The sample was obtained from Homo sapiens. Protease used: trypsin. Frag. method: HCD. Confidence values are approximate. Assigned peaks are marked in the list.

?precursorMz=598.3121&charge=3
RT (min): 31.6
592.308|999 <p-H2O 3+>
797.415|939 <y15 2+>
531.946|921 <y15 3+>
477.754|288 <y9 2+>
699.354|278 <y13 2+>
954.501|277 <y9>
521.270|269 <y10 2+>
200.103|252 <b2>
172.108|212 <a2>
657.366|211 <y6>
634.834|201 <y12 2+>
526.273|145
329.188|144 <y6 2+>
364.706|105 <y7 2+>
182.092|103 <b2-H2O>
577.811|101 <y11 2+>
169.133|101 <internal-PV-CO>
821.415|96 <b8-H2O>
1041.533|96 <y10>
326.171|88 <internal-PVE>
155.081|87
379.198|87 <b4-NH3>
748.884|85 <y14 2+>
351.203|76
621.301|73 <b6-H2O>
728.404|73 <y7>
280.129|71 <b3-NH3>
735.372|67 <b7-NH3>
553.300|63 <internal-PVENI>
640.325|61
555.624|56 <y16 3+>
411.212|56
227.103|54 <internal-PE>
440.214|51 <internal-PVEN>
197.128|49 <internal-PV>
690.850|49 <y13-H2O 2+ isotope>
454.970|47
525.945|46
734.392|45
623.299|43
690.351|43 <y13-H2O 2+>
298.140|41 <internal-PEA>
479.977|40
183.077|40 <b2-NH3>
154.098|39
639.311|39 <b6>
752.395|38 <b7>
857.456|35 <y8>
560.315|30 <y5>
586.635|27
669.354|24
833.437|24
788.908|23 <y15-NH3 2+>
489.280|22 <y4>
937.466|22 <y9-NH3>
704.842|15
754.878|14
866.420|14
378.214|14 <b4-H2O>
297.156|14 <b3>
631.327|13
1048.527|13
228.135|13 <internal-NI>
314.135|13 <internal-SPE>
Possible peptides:
- QAPVENISPEAPAGKER [confident, 99%]
Modifications: none
Theoretical neutral mass: 1791.9115 Da
Mass error: +1.6 ppm
Matched intensity: 89%
Measured neutral mass: 1791.914 Da